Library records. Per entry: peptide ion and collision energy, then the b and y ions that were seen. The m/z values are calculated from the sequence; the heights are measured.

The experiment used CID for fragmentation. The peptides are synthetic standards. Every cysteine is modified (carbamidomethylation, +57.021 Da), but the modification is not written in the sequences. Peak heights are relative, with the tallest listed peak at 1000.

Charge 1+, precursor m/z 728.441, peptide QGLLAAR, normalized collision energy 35
246.16 → 76 (y2)
299.17 → 924 (b3)
317.19 → 283 (y3)
412.26 → 415 (b4)
430.28 → 283 (y4)
483.29 → 415 (b5)
543.36 → 528 (y5)
554.33 → 1000 (b6)
600.38 → 302 (y6)

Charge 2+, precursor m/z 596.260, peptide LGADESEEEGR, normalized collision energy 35
171.11 → 31 (b2)
175.12 → 31 (y1)
232.14 → 194 (y2)
242.15 → 102 (b3)
310.14 → 10 (y5^2+)
353.65 → 20 (y6^2+)
357.18 → 265 (b4)
361.18 → 204 (y3)
418.18 → 10 (y7^2+)
475.69 → 41 (y8^2+)
486.22 → 163 (b5)
490.23 → 347 (y4)
511.21 → 163 (y9^2+)
539.72 → 102 (y10^2+)
573.25 → 173 (b6)
619.27 → 357 (y5)
702.29 → 61 (b7)
706.30 → 1000 (y6)
831.34 → 102 (b8)
835.34 → 531 (y7)
950.37 → 459 (y8)
960.38 → 122 (b9)
1017.40 → 31 (b10)
1021.41 → 194 (y9)
1078.43 → 265 (y10)

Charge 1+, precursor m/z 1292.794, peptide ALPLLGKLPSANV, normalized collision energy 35
395.27 → 30 (b4)
487.25 → 40 (y5)
508.35 → 90 (b5)
565.37 → 60 (b6)
600.34 → 30 (y6)
693.47 → 110 (b7)
728.43 → 40 (y7)
785.45 → 80 (y8)
806.55 → 1000 (b8)
898.54 → 50 (y9)
903.60 → 20 (b9)
990.63 → 40 (b10)
1061.67 → 150 (b11)
1108.67 → 250 (y11)
1175.71 → 100 (b12)

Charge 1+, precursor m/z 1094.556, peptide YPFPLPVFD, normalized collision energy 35
380.18 → 30 (y3)
408.19 → 100 (b3)
477.23 → 840 (y4)
590.32 → 380 (y5)
618.33 → 620 (b5)
687.37 → 1000 (y6)
814.45 → 610 (b7)
834.44 → 720 (y7)
931.49 → 130 (y8)
961.52 → 690 (b8)

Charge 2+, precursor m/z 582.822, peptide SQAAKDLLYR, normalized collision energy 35
175.12 → 50 (y1)
216.10 → 130 (b2)
243.64 → 10 (b5^2+)
287.14 → 170 (b3)
301.15 → 10 (b6^2+)
338.18 → 100 (y2)
340.19 → 20 (y5^2+)
357.69 → 20 (b7^2+)
358.17 → 100 (b4)
404.24 → 100 (y6^2+)
414.23 → 20 (b8^2+)
439.76 → 120 (y7^2+)
451.27 → 160 (y3)
475.28 → 610 (y8^2+)
486.27 → 60 (b5)
495.77 → 20 (b9^2+)
539.31 → 110 (y9^2+)
564.35 → 1000 (y4)
601.29 → 120 (b6)
679.38 → 550 (y5)
714.38 → 50 (b7)
807.47 → 260 (y6)
827.46 → 30 (b8)
878.51 → 240 (y7)
949.55 → 290 (y8)
990.53 → 60 (b9)

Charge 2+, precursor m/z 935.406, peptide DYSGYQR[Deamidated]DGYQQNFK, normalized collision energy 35
279.10 → 10 (b2)
294.18 → 60 (y2)
366.13 → 20 (b3)
408.22 → 190 (y3)
423.15 → 30 (b4)
436.18 → 40 (b7^2+)
500.23 → 10 (y8^2+)
536.28 → 320 (y4)
586.21 → 230 (b5)
603.74 → 10 (b10^2+)
642.80 → 60 (y10^2+)
664.34 → 490 (y5)
667.77 → 20 (b11^2+)
714.27 → 280 (b6)
724.33 → 80 (y11^2+)
731.80 → 70 (b12^2+)
752.84 → 210 (y12^2+)
788.82 → 90 (b13^2+)
796.36 → 810 (y13^2+)
827.40 → 150 (y6)
862.35 → 50 (b14^2+)
871.36 → 150 (b7)
877.89 → 150 (y14^2+)
884.43 → 710 (y7)
986.39 → 220 (b8)
999.45 → 1000 (y8)
1043.41 → 40 (b9)
1156.54 → 530 (y9)
1206.47 → 230 (b10)
1284.60 → 410 (y10)
1334.53 → 180 (b11)
1447.66 → 40 (y11)
1462.59 → 140 (b12)
1504.68 → 60 (y12)
1576.63 → 110 (b13)
1591.71 → 10 (y13)
1723.70 → 110 (b14)

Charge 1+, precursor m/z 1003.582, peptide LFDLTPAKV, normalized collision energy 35
317.22 → 20 (y3)
376.19 → 50 (b3)
414.27 → 1000 (y4)
515.32 → 170 (y5)
590.32 → 130 (b5)
628.40 → 210 (y6)
687.37 → 30 (b6)
743.43 → 140 (y7)
758.41 → 80 (b7)
886.50 → 130 (b8)
890.50 → 20 (y8)

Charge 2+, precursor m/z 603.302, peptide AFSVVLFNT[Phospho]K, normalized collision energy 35
219.11 → 150 (b2)
306.14 → 90 (b3)
328.13 → 30 (y2)
401.20 → 50 (y6^2+)
405.21 → 140 (b4)
442.17 → 230 (y3)
450.73 → 50 (y7^2+)
494.25 → 130 (y8^2+)
504.28 → 300 (b5)
589.24 → 1000 (y4)
617.37 → 170 (b6)
702.32 → 800 (y5)
764.43 → 130 (b7)
801.39 → 720 (y6)
878.48 → 20 (b8)
900.46 → 130 (y7)
987.49 → 730 (y8)
1059.49 → 80 (b9)

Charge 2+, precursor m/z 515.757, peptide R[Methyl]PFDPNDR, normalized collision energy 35
175.12 → 60 (y1)
268.18 → 30 (b2)
415.25 → 20 (b3)
430.70 → 20 (y7^2+)
501.24 → 1000 (y4)
530.27 → 890 (b4)
763.34 → 20 (y6)
856.39 → 120 (b7)
860.39 → 20 (y7)